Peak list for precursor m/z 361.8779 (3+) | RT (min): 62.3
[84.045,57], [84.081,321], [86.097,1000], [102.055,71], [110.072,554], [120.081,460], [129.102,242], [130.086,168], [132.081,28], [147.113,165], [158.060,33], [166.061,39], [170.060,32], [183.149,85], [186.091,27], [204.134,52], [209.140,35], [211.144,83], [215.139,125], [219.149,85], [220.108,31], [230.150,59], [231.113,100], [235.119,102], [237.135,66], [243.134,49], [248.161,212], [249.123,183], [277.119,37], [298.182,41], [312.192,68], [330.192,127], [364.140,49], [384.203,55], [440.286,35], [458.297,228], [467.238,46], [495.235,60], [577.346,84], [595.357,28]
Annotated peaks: 147.11 y1, 248.16 y2, 458.30 y4, 595.36 y5, 298.18 y5^2+, 243.13 b2, 129.10 y1-18, 130.09 y1-17, 230.15 y2-18, 440.29 y4-18, 577.35 y5-18, 215.14 a2, 183.15 internal PL-28, 209.14 internal VH-28, 211.14 internal PL, 235.12 internal HP, 237.14 internal VH, 249.12 internal EF-28, 277.12 internal EF, 312.19 internal PLT, 384.20 internal FVH, 84.05 imm. E-18, 84.08 imm. K-17, 86.10 imm. L/I, 102.06 imm. E, 110.07 imm. H, 120.08 imm. F
Top candidate: IEFVHPLTK - 0.99
Modifications: none
Chemical formula: C52H82N12O13
Precursor mass error: -0.5 ppm
Bond coverage: 5 of 8

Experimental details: organism=Staphylococcus aureus. The study asks how a phage-resistant clinical Staphylococcus aureus strain of sequence type 239 responds to infection with a Herelleviridae phage. Exponential cultures were either infected with phage vB_SauM-515A1 at MOI 10 or left uninfected for 30 min, in three biological replicates, and analysed by proteomics alongside transcriptomics. Digestion: trypsin. The data come from Q Exactive HF.